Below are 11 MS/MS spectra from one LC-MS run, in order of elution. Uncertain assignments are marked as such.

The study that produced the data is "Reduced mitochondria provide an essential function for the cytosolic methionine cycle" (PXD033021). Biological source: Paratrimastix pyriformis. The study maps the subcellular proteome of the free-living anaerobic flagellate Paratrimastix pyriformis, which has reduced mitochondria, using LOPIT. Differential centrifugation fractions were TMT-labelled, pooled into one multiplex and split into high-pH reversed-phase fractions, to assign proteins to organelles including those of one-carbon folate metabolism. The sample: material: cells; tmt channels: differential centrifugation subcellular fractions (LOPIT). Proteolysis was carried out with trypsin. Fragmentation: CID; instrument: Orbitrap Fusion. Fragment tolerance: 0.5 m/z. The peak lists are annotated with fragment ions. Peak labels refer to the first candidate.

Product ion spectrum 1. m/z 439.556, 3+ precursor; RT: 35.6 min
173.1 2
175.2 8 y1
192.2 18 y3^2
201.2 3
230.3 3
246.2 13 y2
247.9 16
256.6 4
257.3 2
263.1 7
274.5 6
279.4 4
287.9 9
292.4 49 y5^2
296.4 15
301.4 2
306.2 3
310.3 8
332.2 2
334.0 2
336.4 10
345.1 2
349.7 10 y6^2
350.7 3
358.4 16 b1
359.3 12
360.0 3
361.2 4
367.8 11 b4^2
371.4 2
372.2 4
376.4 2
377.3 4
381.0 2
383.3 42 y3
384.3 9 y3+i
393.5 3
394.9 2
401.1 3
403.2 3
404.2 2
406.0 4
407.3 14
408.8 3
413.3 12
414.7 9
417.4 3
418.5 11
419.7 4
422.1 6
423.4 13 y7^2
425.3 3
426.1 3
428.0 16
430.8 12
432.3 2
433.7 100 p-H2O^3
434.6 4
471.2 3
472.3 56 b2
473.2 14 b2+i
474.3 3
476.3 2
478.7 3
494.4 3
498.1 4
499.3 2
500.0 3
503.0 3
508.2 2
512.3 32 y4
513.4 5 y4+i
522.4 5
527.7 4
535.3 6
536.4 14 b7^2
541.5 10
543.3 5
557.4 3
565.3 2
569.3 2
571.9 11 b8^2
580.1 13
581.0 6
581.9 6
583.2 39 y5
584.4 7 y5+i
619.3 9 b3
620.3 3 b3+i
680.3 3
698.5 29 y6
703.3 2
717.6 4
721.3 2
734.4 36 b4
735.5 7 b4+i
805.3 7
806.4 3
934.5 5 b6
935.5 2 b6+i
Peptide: (+229.16)-QNFDAEHAR
P(correct): 99%
Alternatives: nothing close
Intensity explained: 60%
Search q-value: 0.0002

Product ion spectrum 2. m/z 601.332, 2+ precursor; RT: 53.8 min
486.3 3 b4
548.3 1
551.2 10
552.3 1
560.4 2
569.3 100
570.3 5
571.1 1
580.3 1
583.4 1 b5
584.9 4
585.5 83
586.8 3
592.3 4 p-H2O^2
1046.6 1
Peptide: (+229.16)-GGAAPPM(+15.99)LSR
P(correct): 60%
Alternatives: nothing close

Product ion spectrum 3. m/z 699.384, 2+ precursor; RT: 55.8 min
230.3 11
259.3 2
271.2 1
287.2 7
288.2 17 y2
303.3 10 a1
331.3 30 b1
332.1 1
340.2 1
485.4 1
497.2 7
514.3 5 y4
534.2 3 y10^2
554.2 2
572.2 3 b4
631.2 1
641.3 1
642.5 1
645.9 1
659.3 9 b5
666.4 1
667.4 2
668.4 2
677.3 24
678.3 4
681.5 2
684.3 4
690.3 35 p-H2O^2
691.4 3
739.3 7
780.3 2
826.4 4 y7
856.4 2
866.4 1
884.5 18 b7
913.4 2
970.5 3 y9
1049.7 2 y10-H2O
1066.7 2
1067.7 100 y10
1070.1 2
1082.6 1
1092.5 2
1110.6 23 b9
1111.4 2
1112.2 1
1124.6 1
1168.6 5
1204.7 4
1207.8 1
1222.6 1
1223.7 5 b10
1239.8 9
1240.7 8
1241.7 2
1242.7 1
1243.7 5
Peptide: (+229.16)-TPGSSPQPELR
P(correct): 99%
Alternatives: nothing close
Intensity explained: 65%
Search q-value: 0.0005

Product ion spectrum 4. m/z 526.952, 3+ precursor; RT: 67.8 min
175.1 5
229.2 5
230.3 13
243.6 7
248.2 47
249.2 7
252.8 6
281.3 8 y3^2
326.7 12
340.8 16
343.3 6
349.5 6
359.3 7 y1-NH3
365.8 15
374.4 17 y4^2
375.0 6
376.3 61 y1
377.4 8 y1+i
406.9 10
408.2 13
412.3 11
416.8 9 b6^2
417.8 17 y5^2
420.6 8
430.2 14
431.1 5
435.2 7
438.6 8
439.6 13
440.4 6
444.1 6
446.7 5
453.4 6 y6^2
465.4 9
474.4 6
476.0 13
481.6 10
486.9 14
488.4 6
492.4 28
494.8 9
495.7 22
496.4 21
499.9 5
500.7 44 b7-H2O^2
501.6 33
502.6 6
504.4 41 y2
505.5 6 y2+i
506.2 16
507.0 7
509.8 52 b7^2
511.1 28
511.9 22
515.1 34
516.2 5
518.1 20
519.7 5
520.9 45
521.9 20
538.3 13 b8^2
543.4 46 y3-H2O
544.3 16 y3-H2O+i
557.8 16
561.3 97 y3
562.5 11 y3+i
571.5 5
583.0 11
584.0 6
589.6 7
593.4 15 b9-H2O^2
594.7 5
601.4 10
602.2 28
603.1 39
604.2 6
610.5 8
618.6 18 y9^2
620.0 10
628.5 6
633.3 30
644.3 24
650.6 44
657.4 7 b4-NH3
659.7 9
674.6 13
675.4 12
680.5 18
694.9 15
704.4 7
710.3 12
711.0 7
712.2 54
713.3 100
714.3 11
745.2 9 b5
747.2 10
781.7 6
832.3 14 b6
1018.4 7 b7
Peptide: (+229.16)-NSWGASWGQK(+229.16)
P(correct): 99%
Alternatives: nothing close
Intensity explained: 31%
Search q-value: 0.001

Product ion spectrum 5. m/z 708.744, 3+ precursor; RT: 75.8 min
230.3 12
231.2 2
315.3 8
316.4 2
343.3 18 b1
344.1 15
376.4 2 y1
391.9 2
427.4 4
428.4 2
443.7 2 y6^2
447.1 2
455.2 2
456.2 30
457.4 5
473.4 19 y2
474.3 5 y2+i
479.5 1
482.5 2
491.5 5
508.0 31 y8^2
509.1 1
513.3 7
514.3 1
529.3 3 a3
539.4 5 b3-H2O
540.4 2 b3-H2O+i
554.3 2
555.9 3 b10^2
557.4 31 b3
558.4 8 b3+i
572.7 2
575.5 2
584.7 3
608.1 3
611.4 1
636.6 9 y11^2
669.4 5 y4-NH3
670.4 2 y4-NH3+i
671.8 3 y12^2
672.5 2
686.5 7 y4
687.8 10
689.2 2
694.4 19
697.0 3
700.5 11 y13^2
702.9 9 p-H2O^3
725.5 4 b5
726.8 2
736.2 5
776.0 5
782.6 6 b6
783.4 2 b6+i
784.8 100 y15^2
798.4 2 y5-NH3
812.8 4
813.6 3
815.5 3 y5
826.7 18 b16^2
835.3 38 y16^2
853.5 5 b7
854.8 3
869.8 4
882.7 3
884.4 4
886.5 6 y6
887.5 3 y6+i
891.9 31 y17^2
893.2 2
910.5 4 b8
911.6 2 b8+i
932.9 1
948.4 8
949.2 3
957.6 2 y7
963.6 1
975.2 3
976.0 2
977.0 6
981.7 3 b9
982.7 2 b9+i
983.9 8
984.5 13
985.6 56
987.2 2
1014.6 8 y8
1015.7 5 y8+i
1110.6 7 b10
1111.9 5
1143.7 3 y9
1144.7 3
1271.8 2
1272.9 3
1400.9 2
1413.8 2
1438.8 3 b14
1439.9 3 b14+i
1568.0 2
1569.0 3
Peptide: (+229.16)-LLTPAGAGAEGAAEGRPK(+229.16)
P(correct): 99%
Alternatives: nothing close
Intensity explained: 58%
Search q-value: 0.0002

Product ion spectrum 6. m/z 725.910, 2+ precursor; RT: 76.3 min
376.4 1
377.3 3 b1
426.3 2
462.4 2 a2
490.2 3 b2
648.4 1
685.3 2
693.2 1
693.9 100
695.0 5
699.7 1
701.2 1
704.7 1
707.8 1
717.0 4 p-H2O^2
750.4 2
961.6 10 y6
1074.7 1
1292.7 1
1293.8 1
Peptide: (+229.16)-M(+15.99)IPNPNYK(+229.16)
P(correct): 90%
Alternatives: nothing close
Intensity explained: 15%
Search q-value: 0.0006

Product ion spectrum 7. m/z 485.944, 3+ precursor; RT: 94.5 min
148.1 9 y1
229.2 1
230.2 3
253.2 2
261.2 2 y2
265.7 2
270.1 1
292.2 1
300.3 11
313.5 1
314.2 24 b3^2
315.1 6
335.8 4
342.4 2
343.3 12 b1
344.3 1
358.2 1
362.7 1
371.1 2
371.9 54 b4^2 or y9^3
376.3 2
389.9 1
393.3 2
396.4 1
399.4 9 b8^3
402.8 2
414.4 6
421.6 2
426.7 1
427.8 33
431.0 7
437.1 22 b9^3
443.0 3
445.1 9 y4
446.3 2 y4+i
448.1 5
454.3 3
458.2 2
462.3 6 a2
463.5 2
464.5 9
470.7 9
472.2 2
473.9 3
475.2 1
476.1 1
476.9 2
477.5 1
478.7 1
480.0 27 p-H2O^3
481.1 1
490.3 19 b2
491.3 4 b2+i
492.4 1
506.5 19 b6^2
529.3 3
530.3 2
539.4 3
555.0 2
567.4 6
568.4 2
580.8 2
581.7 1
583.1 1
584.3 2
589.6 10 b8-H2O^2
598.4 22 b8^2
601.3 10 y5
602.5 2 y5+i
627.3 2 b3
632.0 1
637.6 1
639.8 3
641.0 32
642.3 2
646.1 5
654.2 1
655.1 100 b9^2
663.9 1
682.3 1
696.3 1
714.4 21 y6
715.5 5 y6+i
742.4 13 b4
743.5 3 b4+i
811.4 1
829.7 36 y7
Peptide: (+229.16)-LFHDIRPSLE
P(correct): 99%
Alternatives: nothing close
Intensity explained: 67%
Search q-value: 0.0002

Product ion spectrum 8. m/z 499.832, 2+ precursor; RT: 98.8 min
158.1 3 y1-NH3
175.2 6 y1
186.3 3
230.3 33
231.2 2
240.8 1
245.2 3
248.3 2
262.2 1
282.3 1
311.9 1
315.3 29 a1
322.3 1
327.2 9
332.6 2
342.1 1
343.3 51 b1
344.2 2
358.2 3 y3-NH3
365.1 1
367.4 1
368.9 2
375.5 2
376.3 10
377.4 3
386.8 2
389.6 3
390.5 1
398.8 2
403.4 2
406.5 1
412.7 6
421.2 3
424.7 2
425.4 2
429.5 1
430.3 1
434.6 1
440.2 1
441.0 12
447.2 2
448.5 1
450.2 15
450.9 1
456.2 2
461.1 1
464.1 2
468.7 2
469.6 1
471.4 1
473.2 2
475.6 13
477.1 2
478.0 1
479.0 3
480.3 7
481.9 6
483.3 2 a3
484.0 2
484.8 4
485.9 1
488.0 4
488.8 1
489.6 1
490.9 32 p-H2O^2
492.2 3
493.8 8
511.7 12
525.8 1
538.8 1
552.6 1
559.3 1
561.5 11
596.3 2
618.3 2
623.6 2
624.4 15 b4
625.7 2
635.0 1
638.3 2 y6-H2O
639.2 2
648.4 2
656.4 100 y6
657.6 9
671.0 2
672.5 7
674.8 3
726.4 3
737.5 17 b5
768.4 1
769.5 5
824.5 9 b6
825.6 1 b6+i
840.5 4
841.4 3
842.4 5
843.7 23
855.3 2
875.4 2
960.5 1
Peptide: (+229.16)-IPALLSR
P(correct): 80%
Alternatives: (+229.16)-LPALLSR 20%
The sequence fits with Ile and with Leu.

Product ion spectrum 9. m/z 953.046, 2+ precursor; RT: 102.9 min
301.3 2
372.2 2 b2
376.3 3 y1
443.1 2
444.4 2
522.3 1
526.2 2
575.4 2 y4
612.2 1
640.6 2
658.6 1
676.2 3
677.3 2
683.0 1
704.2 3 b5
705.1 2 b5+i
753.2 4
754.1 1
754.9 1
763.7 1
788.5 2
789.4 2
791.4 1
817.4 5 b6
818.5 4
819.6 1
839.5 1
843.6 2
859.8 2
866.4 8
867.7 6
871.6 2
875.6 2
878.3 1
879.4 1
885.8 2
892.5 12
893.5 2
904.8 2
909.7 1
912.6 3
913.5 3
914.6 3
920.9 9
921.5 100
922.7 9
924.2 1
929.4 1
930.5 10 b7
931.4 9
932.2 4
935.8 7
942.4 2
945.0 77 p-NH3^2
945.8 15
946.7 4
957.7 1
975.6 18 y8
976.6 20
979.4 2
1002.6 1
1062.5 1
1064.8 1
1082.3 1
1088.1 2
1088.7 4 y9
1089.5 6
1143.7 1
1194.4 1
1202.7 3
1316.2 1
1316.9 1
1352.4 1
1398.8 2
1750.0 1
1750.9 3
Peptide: (+229.16)-AAAM(+15.99)NIIPTTTGAAK(+229.16)
P(correct): 99%
Alternatives: nothing close
Intensity explained: 30%
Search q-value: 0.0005

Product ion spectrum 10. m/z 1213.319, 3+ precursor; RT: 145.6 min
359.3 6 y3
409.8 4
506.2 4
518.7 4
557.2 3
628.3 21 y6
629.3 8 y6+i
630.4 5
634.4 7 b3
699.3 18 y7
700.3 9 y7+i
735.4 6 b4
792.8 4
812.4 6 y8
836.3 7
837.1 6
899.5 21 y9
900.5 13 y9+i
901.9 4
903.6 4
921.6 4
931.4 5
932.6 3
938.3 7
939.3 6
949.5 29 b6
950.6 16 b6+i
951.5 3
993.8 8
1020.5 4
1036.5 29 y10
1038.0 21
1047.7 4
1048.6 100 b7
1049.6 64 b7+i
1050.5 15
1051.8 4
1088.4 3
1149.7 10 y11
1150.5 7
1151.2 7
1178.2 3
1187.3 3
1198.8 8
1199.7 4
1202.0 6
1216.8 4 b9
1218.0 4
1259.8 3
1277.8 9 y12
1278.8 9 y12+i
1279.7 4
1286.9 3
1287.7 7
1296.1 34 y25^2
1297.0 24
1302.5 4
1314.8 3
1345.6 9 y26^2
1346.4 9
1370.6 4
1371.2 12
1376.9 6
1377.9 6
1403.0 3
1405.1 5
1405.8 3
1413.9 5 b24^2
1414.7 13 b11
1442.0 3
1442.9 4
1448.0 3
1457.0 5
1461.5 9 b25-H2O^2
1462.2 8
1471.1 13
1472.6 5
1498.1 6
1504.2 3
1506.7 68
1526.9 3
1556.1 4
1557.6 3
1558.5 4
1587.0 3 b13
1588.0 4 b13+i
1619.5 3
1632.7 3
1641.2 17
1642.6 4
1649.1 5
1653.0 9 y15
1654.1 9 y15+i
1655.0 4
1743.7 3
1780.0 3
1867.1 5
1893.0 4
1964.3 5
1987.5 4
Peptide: (+229.16)-LYQTTLVPAPTTAGENVFEVQIHSIAPGDALR
P(correct): 99%
Alternatives: nothing close
Intensity explained: 51%
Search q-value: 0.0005

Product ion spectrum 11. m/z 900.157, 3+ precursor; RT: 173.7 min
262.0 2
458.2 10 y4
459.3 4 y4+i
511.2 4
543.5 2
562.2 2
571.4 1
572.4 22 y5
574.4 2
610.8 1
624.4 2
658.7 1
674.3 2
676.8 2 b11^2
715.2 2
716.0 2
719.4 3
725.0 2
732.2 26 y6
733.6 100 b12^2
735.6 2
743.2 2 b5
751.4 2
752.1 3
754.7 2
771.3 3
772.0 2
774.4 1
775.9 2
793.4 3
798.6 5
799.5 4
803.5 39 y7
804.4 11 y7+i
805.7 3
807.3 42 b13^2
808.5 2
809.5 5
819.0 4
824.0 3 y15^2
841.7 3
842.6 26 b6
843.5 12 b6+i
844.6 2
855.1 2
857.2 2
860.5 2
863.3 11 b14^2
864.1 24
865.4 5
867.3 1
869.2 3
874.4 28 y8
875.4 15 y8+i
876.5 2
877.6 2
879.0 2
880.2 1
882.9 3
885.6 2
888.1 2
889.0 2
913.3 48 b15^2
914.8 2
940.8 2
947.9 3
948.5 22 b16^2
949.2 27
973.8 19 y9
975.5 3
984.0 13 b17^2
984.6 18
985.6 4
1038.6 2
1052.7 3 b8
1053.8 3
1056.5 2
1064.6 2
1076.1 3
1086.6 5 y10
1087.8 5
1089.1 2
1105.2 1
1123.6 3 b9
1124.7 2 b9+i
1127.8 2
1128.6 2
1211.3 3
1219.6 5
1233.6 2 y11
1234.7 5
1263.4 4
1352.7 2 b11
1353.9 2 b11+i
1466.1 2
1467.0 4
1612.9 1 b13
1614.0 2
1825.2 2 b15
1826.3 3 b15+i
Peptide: (+229.16)-ILDDGVPLADNLFLVAAC(+57.02)NPVSR
P(correct): 99%
Alternatives: nothing close
Intensity explained: 68%
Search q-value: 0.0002